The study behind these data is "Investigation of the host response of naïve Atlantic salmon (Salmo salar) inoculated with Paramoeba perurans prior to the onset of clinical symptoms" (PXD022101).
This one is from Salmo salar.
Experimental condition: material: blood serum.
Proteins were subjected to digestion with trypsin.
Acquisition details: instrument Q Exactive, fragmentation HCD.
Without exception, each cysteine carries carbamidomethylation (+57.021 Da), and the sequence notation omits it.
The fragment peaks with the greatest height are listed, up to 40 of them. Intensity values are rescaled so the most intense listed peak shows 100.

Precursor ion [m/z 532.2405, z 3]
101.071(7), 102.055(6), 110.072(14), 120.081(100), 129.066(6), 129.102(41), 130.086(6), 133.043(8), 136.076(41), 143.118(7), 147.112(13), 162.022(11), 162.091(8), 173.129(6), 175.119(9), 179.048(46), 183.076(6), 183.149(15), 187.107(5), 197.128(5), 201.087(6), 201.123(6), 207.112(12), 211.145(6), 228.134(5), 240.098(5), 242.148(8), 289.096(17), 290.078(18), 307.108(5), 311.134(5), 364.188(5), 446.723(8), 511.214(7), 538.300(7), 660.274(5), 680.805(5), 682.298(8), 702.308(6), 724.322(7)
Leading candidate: FSTSTSYSLGEHLK with a calcium ion in place of two protons (+37.947 Da) (unlocalised) (tentative)
Measured neutral mass: 1593.700 Da
Fragment ions:
110.07  immonium H
120.08  immonium F
129.10  y1-H2O
130.09  y1-NH3
136.08  immonium Y
147.11  y1
207.11  a2
311.13  y5++
364.19  int(YSL)
680.81  y12++
724.32  y13++